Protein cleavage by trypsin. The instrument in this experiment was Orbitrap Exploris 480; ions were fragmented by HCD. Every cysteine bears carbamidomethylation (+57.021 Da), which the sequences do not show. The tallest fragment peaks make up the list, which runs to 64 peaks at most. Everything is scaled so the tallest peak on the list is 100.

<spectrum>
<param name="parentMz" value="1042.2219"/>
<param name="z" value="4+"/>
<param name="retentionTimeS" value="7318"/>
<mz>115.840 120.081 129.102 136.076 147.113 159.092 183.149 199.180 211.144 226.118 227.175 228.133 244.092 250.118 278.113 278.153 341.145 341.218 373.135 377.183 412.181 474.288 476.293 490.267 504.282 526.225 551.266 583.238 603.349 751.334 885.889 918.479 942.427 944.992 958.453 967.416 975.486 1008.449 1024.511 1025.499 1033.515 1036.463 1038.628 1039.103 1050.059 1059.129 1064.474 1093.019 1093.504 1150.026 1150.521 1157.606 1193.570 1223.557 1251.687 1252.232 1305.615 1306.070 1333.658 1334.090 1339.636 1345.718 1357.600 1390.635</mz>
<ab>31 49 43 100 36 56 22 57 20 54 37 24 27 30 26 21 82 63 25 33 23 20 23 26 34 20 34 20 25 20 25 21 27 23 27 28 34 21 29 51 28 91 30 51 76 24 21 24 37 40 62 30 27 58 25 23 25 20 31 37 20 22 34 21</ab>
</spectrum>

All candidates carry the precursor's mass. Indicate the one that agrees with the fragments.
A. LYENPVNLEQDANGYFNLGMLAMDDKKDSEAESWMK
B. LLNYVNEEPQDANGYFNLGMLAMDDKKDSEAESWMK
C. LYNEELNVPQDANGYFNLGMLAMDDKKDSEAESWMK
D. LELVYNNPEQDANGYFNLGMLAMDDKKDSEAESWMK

B = LLNYVNEEPQDANGYFNLGMLAMDDKKDSEAESWMK. Matched fragment ions of the b and y series: 12 for A, 19 for B, 14 for C and 12 for D.

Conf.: secure
Assignments:
m/z 136.076: imm. Y
m/z 1036.463: y18^2
m/z 341.145: int(PQD)
m/z 341.218: b3
m/z 1150.521: y30^3
m/z 1223.557: y21^2
m/z 199.180: a2
m/z 159.092: imm. W
m/z 226.118: int(PQ)
m/z 120.081: imm. F
m/z 129.102: y1-18
m/z 1150.026: y20^2
m/z 227.175: b2
m/z 147.113: y1
m/z 551.266: y4
m/z 975.486: b8
m/z 504.282: b4
m/z 377.183: int(NYV)
m/z 250.118: int(NY-28)
m/z 967.416: y8
m/z 942.427: y16^2
m/z 958.453: b8-17
m/z 244.092: int(NE)
m/z 278.113: int(NY)
m/z 490.267: int(LNYV)
m/z 373.135: int(NEE)
m/z 603.349: b5
m/z 885.889: y15^2
m/z 228.133: int(LN)
m/z 1093.019: y19^2
m/z 412.181: int(PQDA)
m/z 278.153: y2
m/z 1064.474: y28^3
m/z 1390.635: y24^2
m/z 751.334: y6
m/z 526.225: int(PQDAN)